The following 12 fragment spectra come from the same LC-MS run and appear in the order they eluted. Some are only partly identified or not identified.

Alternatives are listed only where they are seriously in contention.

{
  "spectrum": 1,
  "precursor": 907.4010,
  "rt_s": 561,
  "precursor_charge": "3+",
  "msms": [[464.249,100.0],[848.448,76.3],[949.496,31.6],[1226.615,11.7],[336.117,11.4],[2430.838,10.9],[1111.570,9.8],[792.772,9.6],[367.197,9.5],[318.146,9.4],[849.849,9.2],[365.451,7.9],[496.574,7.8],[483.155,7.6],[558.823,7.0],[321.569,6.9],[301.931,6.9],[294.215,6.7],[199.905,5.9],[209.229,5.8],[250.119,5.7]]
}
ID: DGYM[+15.9949]QN[+0.9840]GYYGSLQNYTPSSLPGYK
Conf.: 75%
Peak identities: 318.146 is internal PGY | 336.117 is b_3 | 367.197 is y_3 | 464.249 is y_4 | 483.155 is b_4 | 848.448 is y_8 | 949.496 is y_9

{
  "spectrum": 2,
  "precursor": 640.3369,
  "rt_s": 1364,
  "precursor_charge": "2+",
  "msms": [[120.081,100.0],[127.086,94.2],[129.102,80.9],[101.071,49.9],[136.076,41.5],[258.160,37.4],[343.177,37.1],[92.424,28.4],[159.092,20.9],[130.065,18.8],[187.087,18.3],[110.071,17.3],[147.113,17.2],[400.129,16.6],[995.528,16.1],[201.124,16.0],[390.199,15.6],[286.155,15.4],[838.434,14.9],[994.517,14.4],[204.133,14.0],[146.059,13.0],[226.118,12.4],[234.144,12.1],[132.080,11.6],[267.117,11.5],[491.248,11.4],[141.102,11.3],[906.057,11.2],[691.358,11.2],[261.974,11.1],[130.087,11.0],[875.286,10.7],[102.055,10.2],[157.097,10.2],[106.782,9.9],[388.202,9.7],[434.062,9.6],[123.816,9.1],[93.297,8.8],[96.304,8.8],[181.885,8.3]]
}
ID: VWGVFSLTGE[+57.0215]K
Conf.: 75%
Peak identities: 120.081 is immonium F | 129.102 is y_1-H2O | 130.087 is y_1-NH3 | 147.113 is y_1 | 159.092 is immonium W | 258.160 is a_2 | 286.155 is b_2 | 343.177 is b_3 | 390.199 is y_3 | 491.248 is y_4 | 691.358 is y_6 | 838.434 is y_7 | 994.517 is y_9 | 995.528 is y_9 M+1

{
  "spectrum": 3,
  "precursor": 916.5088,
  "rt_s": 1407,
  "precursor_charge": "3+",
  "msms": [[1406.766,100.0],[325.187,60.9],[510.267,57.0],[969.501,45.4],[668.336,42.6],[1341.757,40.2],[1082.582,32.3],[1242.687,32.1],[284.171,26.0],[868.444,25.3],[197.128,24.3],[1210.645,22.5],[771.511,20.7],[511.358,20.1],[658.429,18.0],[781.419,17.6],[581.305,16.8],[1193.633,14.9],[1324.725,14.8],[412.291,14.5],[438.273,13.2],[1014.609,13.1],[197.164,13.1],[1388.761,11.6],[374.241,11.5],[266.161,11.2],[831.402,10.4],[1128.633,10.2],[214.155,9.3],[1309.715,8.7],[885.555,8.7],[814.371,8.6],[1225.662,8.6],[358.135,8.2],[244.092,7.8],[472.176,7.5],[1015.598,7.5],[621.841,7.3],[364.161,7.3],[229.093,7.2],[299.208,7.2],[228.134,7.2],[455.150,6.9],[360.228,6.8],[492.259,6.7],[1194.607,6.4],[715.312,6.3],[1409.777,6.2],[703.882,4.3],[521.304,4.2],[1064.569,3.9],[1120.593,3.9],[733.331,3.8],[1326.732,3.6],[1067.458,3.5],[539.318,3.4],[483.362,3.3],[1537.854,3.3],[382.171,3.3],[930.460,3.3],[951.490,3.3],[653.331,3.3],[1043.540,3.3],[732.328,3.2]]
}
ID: [+57.0215]-KLIVFLNENNVPVQLTSISAPEHK
Conf.: 60%
Not ruled out: K[+57.0215]LIVFLNENNVPVQLTSISAPEHK (15%)
The doubt is over which residue is modified.
Peak identities for the first candidate: 197.128 is internal VP | 228.134 is internal LN | 229.093 is internal NN | 244.092 is internal NE | 266.161 is y_2-H2O | 284.171 is y_2 | 299.208 is b_2 | 325.187 is internal PVQ | 358.135 is internal NEN | 360.228 is internal IVF | 364.161 is internal PEH | 412.291 is b_3 | 438.273 is internal PVQL | 472.176 is internal NENN | 483.362 is a_4 | 492.259 is y_4-H2O | 510.267 is y_4 | 511.358 is b_4 | 539.318 is internal PVQLT | 581.305 is y_5 | 621.841 is b_10(2+) | 658.429 is b_5 | 668.336 is y_6 | 703.882 is y_13(2+) | 771.511 is b_6 | 781.419 is y_7 | 868.444 is y_8 | 885.555 is b_7 | 951.490 is y_9-H2O | 969.501 is y_9 | 1014.609 is b_8 | 1064.569 is y_10-H2O | 1082.582 is y_10 | 1128.633 is b_9 | 1210.645 is y_11 | 1225.662 is b_10-NH3 | 1242.687 is b_10 | 1309.715 is y_12 | 1324.725 is b_11-NH3 | 1341.757 is b_11 | 1388.761 is y_13-H2O | 1406.766 is y_13 | 1537.854 is b_13

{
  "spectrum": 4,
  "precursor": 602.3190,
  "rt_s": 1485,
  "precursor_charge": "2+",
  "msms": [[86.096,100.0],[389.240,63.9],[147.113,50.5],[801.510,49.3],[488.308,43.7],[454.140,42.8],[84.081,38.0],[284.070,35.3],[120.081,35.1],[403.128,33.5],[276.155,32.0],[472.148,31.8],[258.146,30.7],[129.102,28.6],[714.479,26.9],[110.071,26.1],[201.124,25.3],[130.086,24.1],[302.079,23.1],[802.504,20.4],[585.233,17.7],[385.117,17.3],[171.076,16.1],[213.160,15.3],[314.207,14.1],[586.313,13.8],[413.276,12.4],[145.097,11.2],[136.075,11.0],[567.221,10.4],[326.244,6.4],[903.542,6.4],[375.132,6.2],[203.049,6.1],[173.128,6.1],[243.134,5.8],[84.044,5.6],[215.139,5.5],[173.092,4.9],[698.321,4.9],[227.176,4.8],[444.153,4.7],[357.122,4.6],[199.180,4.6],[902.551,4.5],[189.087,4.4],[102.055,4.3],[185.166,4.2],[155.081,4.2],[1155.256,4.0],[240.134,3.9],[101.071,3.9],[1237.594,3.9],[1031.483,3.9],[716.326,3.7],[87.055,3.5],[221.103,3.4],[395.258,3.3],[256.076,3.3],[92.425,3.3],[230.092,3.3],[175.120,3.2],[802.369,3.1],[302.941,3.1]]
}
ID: C[+39.9949]SATSLLVLEK
Conf.: 35%
Not ruled out: C[+39.9949]SATSILVLEK (35%)
The I/L forms fit the peaks equally well.
Peak identities for the first candidate: 84.044 is immonium E-H2O | 84.081 is immonium K-NH3 | 86.096 is immonium L/I | 102.055 is immonium E | 129.102 is y_1-H2O | 130.086 is y_1-NH3 | 145.097 is internal AT-CO | 147.113 is y_1 | 155.081 is internal AT-H2O | 171.076 is internal TS-H2O | 173.092 is internal AT | 173.128 is internal SL-CO | 185.166 is internal LV-CO | 189.087 is internal TS | 199.180 is internal LL-CO | 201.124 is internal SL | 203.049 is a_2 | 213.160 is internal LV | 215.139 is internal LE-CO | 227.176 is internal LL | 243.134 is internal LE | 258.146 is y_2-H2O | 276.155 is y_2 | 284.070 is b_3-H2O | 302.079 is b_3 | 314.207 is internal SLL | 326.244 is internal LLV | 375.132 is a_4 | 385.117 is b_4-H2O | 389.240 is y_3 | 403.128 is b_4 | 413.276 is internal SLLV | 472.148 is b_5-H2O | 488.308 is y_4 | 585.233 is b_6-H2O | 698.321 is b_7-H2O | 714.479 is y_6 | 716.326 is b_7 | 801.510 is y_7 | 902.551 is y_8

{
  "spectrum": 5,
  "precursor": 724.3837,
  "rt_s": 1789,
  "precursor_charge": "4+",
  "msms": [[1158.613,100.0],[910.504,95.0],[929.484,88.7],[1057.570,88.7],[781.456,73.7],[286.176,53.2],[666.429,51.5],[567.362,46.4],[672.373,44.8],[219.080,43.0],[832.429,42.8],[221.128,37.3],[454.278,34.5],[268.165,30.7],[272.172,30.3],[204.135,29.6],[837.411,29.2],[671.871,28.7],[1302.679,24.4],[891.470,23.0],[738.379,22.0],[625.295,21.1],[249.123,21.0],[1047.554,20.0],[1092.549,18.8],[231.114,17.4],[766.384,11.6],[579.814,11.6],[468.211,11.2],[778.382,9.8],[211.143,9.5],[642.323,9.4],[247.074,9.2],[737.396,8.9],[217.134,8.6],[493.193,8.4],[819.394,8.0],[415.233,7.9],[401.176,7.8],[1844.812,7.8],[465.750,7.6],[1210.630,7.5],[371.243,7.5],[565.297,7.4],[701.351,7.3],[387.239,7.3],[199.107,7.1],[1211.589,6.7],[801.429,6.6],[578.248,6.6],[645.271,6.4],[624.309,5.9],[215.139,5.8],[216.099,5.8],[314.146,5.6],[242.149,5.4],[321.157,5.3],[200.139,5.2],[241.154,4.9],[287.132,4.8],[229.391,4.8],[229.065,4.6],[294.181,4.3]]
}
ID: NTNAQLIPPSANGLQAPIYPPTNFTPR isolated at M+2
Conf.: 85%
Modified residues: none; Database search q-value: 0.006
Peak identities: 216.099 is b_2 | 272.172 is y_2 | 314.146 is internal NAQ | 401.176 is b_4 | 624.309 is b_6-H2O | 625.295 is b_6-NH3 | 642.323 is b_6 | 737.396 is b_7-H2O | 738.379 is b_7-NH3 | 832.429 is y_7 | 929.484 is y_8 | 1092.549 is y_9 | 1302.679 is y_11

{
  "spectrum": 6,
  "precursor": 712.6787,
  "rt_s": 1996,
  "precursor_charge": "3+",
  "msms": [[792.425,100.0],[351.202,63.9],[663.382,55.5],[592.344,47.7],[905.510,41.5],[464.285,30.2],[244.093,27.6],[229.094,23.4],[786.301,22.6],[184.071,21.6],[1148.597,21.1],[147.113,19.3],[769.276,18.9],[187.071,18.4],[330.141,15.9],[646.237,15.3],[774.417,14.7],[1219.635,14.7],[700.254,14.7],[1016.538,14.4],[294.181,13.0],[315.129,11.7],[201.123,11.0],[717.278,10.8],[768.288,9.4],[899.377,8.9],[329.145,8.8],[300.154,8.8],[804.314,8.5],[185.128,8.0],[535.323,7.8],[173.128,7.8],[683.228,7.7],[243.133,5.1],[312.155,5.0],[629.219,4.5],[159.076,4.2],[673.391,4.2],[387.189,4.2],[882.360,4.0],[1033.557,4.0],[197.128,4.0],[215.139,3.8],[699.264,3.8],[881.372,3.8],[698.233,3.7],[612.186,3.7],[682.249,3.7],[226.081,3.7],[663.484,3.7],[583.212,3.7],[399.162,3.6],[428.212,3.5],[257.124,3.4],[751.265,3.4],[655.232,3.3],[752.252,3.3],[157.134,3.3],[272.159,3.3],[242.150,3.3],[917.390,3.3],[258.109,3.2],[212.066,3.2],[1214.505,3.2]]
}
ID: [+57.0215]-GNTSNDASLADQIEAGAIGFK
Conf.: 55%
Peak identities: 147.113 is y_1 | 157.134 is internal LA-CO | 159.076 is internal AS | 173.128 is internal SL-CO | 185.128 is internal LA | 187.071 is internal DA | 201.123 is internal SL | 212.066 is b_2-NH3 | 215.139 is internal IE-CO | 229.094 is b_2 | 242.150 is internal QI | 243.133 is internal IE | 244.093 is internal DQ | 258.109 is internal EAG | 272.159 is internal ASL | 294.181 is y_2 | 300.154 is internal LAD | 315.129 is internal ADQ | 329.145 is internal EAGA | 330.141 is b_3 | 351.202 is y_3 | 387.189 is internal DASL | 399.162 is b_4-H2O | 428.212 is internal LADQ | 464.285 is y_4 | 535.323 is y_5 | 592.344 is y_6 | 629.219 is b_6-NH3 | 646.237 is b_6 | 663.382 is y_7 | 699.264 is b_7-H2O | 700.254 is b_7-NH3 | 717.278 is b_7 | 774.417 is y_8-H2O | 786.301 is b_8-H2O | 792.425 is y_8 | 804.314 is b_8 | 899.377 is b_9-H2O | 905.510 is y_9 | 917.390 is b_9 | 1016.538 is y_10-NH3 | 1033.557 is y_10 | 1148.597 is y_11 | 1214.505 is b_12-NH3 | 1219.635 is y_12

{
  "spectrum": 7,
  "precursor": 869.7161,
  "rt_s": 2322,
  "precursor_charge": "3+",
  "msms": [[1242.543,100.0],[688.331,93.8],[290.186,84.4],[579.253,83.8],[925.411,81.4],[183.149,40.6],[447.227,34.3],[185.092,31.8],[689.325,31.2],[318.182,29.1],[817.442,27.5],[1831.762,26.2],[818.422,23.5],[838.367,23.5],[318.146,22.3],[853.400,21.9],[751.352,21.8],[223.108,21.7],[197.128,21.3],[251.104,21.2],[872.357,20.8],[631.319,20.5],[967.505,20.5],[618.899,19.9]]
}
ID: [+57.0215]-LFETTGFFSYDPGYSSTAGC[+57.0215]QSK
Conf.: 40%
Peak identities: 223.108 is internal SY-CO | 251.104 is internal SY | 290.186 is a_2 | 318.146 is internal PGY | 318.182 is b_2 | 447.227 is b_3 | 579.253 is y_5 | 631.319 is b_5-H2O | 688.331 is b_6-H2O | 751.352 is y_7 | 838.367 is y_8 | 853.400 is b_7 | 925.411 is y_9 | 1242.543 is y_12

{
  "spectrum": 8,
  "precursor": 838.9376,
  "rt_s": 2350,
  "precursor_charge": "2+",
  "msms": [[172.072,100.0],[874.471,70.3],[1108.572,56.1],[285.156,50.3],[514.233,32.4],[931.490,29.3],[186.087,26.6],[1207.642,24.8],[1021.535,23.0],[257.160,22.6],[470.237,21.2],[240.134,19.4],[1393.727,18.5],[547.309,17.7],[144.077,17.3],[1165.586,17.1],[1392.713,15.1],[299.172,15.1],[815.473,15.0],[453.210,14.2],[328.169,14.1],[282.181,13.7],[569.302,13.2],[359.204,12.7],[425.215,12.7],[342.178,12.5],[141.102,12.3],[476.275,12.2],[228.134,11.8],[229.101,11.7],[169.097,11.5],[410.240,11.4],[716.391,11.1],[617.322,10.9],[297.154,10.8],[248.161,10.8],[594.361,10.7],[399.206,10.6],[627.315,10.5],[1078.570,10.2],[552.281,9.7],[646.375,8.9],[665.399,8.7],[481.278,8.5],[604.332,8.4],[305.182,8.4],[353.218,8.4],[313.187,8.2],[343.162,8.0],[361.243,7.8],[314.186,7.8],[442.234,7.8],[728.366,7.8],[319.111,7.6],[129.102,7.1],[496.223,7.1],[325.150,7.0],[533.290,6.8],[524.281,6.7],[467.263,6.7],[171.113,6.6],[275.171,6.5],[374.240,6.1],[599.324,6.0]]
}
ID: [+57.0215]-GGIGQVSFPMVADITK
Conf.: 70%
Peak identities: 129.102 is y_1-H2O | 144.077 is a_2 | 171.113 is internal GI | 172.072 is b_2 | 186.087 is internal GQ | 228.134 is internal QV | 229.101 is internal PM | 248.161 is y_2 | 257.160 is a_3 | 285.156 is b_3 | 299.172 is internal IGQ | 328.169 is internal PMV | 342.178 is b_4 | 361.243 is y_3 | 399.206 is internal PMVA | 453.210 is b_5-NH3 | 470.237 is b_5 | 476.275 is y_4 | 514.233 is internal PMVAD | 547.309 is y_5 | 552.281 is b_6-NH3 | 569.302 is b_6 | 627.315 is internal PMVADI | 646.375 is y_6 | 874.471 is y_8 | 1021.535 is y_9 | 1108.572 is y_10 | 1207.642 is y_11 | 1392.713 is y_13 | 1393.727 is y_13 M+1

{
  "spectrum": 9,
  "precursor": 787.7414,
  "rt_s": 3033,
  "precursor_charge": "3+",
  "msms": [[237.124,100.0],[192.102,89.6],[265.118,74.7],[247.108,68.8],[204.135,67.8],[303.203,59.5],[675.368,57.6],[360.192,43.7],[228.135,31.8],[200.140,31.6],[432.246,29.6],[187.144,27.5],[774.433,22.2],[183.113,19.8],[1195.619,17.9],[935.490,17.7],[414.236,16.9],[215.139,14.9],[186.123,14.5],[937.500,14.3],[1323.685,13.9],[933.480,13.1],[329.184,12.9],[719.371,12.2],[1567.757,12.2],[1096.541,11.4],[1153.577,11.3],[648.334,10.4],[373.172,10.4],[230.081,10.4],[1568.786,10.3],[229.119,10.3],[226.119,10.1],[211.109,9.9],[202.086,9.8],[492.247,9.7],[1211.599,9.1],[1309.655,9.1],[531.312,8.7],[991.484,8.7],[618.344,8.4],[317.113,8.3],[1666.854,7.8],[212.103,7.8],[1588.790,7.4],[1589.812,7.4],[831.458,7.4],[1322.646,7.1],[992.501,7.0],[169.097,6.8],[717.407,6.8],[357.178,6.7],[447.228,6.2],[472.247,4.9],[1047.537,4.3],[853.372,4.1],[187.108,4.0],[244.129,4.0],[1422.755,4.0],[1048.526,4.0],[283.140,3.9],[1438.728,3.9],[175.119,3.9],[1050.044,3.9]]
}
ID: YTINPAIAH[+57.0215]GISEYVGSVEVGK
Conf.: 70%
Peak identities: 169.097 is internal PA | 186.123 is y_2-H2O | 187.108 is y_2-NH3 | 187.144 is internal TI-CO | 200.140 is internal IN-CO | 204.135 is y_2 | 211.109 is internal VE-H2O | 212.103 is internal NP | 215.139 is internal TI | 226.119 is internal VGS-H2O | 228.135 is internal IN | 229.119 is internal VE | 237.124 is a_2 | 244.129 is internal VGS | 247.108 is b_2-H2O | 265.118 is b_2 | 283.140 is internal NPA | 303.203 is y_3 | 329.184 is y_7-H2O(2+) | 360.192 is b_3-H2O | 373.172 is internal GSVE | 414.236 is y_4-H2O | 432.246 is y_4 | 492.247 is b_4 | 531.312 is y_5 | 618.344 is y_6 | 648.334 is b_12(2+) | 675.368 is y_7 | 774.433 is y_8 | 935.490 is y_18(2+) | 937.500 is y_9 | 992.501 is y_19(2+) | 1048.526 is y_10-H2O | 1153.577 is y_11 | 1323.685 is y_13 | 1588.790 is y_15

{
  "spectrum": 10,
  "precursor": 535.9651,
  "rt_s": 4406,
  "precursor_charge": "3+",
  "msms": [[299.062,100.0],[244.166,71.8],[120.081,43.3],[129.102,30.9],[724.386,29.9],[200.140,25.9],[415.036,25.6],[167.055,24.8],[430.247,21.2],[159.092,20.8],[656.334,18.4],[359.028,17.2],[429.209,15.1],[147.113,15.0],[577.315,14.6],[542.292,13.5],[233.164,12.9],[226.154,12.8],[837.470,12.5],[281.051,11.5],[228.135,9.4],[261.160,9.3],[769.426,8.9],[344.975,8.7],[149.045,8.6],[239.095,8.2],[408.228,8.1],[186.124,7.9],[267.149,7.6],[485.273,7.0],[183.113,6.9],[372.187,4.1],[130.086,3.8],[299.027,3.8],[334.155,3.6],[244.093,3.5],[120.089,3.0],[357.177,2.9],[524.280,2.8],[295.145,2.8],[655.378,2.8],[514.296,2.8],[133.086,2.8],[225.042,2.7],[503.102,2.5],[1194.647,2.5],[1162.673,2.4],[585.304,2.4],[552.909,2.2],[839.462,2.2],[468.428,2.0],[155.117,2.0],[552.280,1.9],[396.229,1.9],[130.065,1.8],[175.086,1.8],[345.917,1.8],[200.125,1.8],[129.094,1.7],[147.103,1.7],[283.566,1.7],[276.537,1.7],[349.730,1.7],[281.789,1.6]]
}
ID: NLGKS[+27.9949]GAILFFWPK
Conf.: 60%
Not ruled out: NLGK[+27.9949]SGAILFFWPK (20%); [+27.9949]-NLGKSGAILFFWPK (10%)
The doubt is over which residue is modified.
Peak identities for the first candidate: 120.081 is immonium F | 129.102 is y_1-H2O | 130.086 is y_1-NH3 | 147.113 is y_1 | 159.092 is immonium W | 186.124 is internal GK | 200.140 is a_2 | 226.154 is y_2-H2O | 228.135 is b_2 | 233.164 is internal LF-CO | 244.093 is internal S[+27.9949]GA | 244.166 is y_2 | 261.160 is internal LF | 267.149 is b_3-H2O | 295.145 is internal FF | 334.155 is internal FW | 357.177 is internal S[+27.9949]GAI | 372.187 is internal KS[+27.9949]GA | 396.229 is b_4-NH3 | 408.228 is internal LFF | 430.247 is y_3 | 577.315 is y_4 | 585.304 is b_6 | 656.334 is b_7 | 724.386 is y_5 | 769.426 is b_8 | 837.470 is y_6

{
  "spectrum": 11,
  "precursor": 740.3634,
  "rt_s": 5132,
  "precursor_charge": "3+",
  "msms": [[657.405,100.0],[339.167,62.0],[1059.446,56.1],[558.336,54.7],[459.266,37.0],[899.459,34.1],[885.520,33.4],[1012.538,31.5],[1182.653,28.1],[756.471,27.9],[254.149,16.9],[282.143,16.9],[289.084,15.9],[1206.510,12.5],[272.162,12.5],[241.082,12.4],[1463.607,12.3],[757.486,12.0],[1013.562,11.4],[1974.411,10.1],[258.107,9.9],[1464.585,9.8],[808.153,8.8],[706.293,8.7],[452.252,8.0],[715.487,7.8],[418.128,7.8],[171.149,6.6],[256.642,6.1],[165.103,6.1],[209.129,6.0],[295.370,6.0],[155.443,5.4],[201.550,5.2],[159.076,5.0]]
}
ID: [+27.9949]-MEEINREEFQEVVVNIGR
Conf.: 85%
Modified residues: formylation on the N-terminus; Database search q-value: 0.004
Peak identities: 258.107 is internal QE | 289.084 is b_2 | 418.128 is b_3 | 459.266 is y_4 | 558.336 is y_5 | 657.405 is y_6 | 756.471 is y_7 | 885.520 is y_8 | 1013.562 is y_9 | 1059.446 is b_8 | 1206.510 is b_9 | 1463.607 is b_11

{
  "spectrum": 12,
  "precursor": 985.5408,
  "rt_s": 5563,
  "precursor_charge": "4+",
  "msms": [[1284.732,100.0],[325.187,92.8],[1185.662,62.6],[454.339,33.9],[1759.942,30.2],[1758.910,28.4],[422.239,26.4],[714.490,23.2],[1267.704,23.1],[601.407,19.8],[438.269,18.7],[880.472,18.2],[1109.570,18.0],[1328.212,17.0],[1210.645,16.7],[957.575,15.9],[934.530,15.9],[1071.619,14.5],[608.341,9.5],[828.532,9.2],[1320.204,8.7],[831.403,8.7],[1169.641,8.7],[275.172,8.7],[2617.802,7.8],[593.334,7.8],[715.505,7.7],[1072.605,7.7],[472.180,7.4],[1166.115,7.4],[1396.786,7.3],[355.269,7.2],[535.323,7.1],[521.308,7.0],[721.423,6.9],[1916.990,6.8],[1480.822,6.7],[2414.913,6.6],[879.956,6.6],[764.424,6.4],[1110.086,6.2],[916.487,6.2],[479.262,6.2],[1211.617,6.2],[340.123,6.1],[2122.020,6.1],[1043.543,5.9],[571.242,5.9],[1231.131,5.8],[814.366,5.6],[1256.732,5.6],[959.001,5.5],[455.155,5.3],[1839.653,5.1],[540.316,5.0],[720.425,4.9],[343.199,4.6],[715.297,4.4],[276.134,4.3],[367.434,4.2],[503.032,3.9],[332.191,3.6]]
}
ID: KLIVFLNENNVPVQLTSISAPEH[+57.0215]KFEGLTQIFQK
Conf.: 45%
Not ruled out: KLIVFLNENNVPVQLTSISAPEHK[+57.0215]FEGLTQIFQK (15%); KLIVFLNENNVPVQLTSISAPE[+57.0215]HKFEGLTQIFQK (10%)
The doubt is over which residue is modified.
Peak identities for the first candidate: 275.172 is y_2 | 276.134 is internal FQ | 325.187 is internal PVQ | 332.191 is y_5(2+) | 343.199 is internal QLT | 355.269 is b_3 | 422.239 is y_3 | 438.269 is internal PVQL | 454.339 is b_4 | 472.180 is internal NENN | 535.323 is y_4 | 593.334 is b_10(2+) | 601.407 is b_5 | 714.490 is b_6 | 764.424 is y_6 | 828.532 is b_7 | 879.956 is y_14(2+) | 934.530 is y_8 | 957.575 is b_8 | 959.001 is y_16(2+) | 1071.619 is b_9 | 1109.570 is y_19(2+) | 1166.115 is y_20(2+) | 1185.662 is b_10 | 1210.645 is y_10 | 1256.732 is a_11 | 1267.704 is b_11-NH3 | 1284.732 is b_11 | 1328.212 is y_23(2+) | 1758.910 is y_14 | 1916.990 is y_16

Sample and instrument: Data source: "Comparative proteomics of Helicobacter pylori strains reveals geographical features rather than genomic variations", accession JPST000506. Conditions of this sample: organism: Helicobacter pylori. Enzyme used for proteolysis: trypsin.